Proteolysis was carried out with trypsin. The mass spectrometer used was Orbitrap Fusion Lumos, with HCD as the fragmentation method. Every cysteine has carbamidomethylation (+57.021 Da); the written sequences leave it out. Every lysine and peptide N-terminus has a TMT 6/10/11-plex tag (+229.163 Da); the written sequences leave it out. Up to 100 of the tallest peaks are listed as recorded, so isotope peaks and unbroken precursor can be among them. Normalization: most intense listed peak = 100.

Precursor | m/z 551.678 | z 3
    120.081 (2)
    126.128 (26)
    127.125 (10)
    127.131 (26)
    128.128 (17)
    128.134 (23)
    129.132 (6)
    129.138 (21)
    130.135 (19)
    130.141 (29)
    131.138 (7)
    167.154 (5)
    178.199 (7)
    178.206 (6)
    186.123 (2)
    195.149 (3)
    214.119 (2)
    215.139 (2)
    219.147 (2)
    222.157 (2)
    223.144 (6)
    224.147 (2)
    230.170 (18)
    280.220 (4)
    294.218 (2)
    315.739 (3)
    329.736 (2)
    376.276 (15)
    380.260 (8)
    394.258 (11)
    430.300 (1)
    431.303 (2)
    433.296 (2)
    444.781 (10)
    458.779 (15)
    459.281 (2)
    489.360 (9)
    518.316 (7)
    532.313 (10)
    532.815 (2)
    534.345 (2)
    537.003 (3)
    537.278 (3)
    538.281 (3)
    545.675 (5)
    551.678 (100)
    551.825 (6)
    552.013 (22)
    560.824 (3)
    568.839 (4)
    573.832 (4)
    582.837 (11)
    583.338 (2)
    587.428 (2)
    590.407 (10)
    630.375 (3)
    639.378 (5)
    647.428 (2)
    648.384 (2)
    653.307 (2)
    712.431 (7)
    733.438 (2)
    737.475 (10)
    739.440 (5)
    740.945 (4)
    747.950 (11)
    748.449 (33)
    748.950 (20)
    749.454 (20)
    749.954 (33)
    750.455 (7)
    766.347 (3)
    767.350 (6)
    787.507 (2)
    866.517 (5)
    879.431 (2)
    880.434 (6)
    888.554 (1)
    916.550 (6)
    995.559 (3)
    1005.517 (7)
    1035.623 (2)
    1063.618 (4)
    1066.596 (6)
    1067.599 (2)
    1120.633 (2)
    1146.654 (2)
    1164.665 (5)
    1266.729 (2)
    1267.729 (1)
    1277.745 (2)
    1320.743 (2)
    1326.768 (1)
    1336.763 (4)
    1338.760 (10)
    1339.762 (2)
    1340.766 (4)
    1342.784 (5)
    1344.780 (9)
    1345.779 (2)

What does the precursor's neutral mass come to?
Taking the proton mass 1.00728 off the m/z and then multiplying by 3 gives 1652.012 Da.

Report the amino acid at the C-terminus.
The residue is lysine (K).

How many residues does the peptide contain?
It has 8 residues.

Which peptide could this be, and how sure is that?
* KAEEFTLK, 99%

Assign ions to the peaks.
120.08 -> imm F; 126.13 -> reporter ion; 127.13 -> reporter ion; 127.13 -> reporter ion; 128.13 -> reporter ion; 128.13 -> reporter ion; 129.13 -> reporter ion; 129.14 -> reporter ion; 130.14 -> reporter ion; 130.14 -> reporter ion; 131.14 -> reporter ion; 230.17 -> intact tag; 294.22 -> b1^2; 329.74 -> b2^2; 376.28 -> y1; 394.26 -> b3^2; 458.78 -> b4^2; 459.28 -> b4^2 13C; 489.36 -> y2; 532.31 -> b5^2; 532.82 -> b5^2 13C; 545.68 -> parent-H2O^3; 551.68 -> parent^3; 552.01 -> parent^3 13C; 573.83 -> b6-H2O^2; 582.84 -> b6^2; 583.34 -> b6^2 13C; 587.43 -> b1; 590.41 -> y3; 630.38 -> b7-H2O^2; 639.38 -> b7^2; 737.48 -> y4; 787.51 -> b3; 866.52 -> y5; 888.55 -> a4; 916.55 -> b4; 995.56 -> y6; 1035.62 -> a5; 1063.62 -> b5; 1066.60 -> y7; 1067.60 -> y7 13C; 1146.65 -> b6-H2O; 1164.67 -> b6; 1277.75 -> b7